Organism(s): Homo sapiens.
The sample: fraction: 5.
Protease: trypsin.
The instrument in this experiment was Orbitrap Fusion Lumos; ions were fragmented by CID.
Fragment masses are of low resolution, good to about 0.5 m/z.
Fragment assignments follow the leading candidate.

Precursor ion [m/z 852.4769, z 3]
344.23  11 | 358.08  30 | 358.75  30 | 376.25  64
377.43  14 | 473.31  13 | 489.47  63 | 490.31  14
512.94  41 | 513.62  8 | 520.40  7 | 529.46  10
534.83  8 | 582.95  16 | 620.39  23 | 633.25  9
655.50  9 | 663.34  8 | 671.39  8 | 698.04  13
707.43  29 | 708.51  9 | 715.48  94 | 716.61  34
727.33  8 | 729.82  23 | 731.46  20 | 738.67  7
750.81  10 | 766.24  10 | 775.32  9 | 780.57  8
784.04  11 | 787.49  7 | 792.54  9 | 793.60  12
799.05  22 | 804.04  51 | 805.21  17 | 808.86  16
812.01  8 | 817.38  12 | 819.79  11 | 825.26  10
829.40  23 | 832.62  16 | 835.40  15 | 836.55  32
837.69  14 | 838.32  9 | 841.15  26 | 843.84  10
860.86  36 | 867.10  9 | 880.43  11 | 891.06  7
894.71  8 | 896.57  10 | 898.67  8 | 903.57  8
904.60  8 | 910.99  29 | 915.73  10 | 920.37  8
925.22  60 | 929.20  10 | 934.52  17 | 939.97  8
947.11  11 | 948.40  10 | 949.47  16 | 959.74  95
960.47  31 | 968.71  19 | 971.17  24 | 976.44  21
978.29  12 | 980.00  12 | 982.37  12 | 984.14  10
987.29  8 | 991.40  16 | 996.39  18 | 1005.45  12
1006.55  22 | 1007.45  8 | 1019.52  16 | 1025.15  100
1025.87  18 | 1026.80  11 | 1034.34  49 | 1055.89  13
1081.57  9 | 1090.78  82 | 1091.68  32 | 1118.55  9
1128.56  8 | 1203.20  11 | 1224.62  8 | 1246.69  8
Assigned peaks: 376.25 is y1+, 489.47 is y2+, 620.39 is y3+, 707.43 is y4+, 836.55 is y5+, 949.47 is y6+, 655.50 is y9++, 1128.56 is y16++, 715.48 is b3+, 512.94 is b6++, 1246.69 is b8+, 738.67 is b10++, 804.04 is b11++, 860.86 is b12++, 925.22 is b13++, 968.71 is b14++, 1034.34 is b15++, 1090.78 is b16++, 959.74 is b14-H2O++, 1025.15 is b15-H2O++, 358.08 is b2+ or b3++, 377.43 is y1+ iso1, 490.31 is y2+ iso1, 708.51 is y4+ iso1, 716.61 is b3+ iso1, 837.69 is y5+ iso1
Assignment: [TMT6plex]-AGK[TMT6plex]PVIC[Trioxidation]ATQMLESMIK[TMT6plex] [0.85]
Modifications: a TMT 6/10/11-plex tag on the N-terminus, a TMT 6/10/11-plex tag on K3, trioxidation on C7 and a TMT 6/10/11-plex tag on K17; Formula: C102[13C]12H198N23[15N]3O32S3; Theoretical neutral mass: 2554.4141 Da; Mass error: -2.1 ppm; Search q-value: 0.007; Protein match: Pyruvate kinase PKM (PKM, P14618); Organism: Homo sapiens; Neutral mass: 2554.409 Da; Order taken from the database: G2-K3, P4-I6, C7-A8, T9-Q10